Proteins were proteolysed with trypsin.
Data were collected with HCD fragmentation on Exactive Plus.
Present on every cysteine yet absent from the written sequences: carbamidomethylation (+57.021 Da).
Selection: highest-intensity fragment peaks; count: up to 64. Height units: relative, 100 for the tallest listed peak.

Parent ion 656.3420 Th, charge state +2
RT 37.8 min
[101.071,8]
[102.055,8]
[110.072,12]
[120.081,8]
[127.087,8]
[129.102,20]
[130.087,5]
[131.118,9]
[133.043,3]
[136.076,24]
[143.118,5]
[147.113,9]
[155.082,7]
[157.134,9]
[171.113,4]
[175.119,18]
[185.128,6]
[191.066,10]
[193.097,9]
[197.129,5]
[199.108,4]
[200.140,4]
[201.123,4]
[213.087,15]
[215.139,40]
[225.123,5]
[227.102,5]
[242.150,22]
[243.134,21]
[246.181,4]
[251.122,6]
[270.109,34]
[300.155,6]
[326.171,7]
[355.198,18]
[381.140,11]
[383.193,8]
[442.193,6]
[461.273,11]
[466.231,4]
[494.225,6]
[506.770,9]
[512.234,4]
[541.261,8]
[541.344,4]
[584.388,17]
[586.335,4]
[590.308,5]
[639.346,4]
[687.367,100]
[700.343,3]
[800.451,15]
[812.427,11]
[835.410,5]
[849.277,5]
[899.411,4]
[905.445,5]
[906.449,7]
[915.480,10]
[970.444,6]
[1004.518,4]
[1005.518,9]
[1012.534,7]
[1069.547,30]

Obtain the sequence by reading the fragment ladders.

The neutral mass is 1310.669 Da for the 2+ precursor at m/z 656.3420.

For the y series, read from the C-terminus and start from water plus a proton (19.018):
y1 147.113: +128.095 = K
y2 246.181: +99.068 = V
y4 461.273: +215.092 = a gap that fits N + T, or Q + S (order open)
y5 590.308: +129.035 = E
y6 687.367: +97.059 = P
y7 800.451: +113.084 = L/I
y8 915.480: +115.029 = D
y9 1012.534: +97.054 = P
y10 1069.547: +57.013 = G
Remaining mass between the last y ion and MH+: 242.13 = a gap that fits E + L/I, or K + N (order open)

b series, read from the N-terminus, starting from a proton (1.007):
b2 243.134: +242.127 = a gap that fits E + L/I, or K + N (order open)
b3 300.155: +57.021 = G
b5 512.234: +212.079 = a gap that fits D + P (order open)

What the steps support is [gap 242.127]GPDLPE[gap 215.092]VK; they leave the rest open. Each L may be isoleucine.

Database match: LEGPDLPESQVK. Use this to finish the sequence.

Gap 242.127 -> LE (242.127)
Gap 215.092 -> SQ (215.091)
The peptide's calculated mass is 1310.672 Da.

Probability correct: 99%
Ion assignments:
687.367,y6
215.139,a2
270.109,internal GPD
1069.547,y10
243.134,b2
129.102,y1-H2O
213.087,internal PD
800.451,y7
461.273,y4
915.480,y8
147.113,y1
506.770,y9^2
541.261,internal PESQV
127.087,internal GP-CO
102.055,E immonium
383.193,internal GPDL
101.071,Q immonium
155.082,internal GP
326.171,internal PDL
1012.534,y9
494.225,b5-H2O
300.155,b3
442.193,internal PESQ
227.102,internal PE
225.123,b2-H2O
130.087,y1-NH3
590.308,y5
246.181,y2
199.108,internal PE-CO
512.234,b5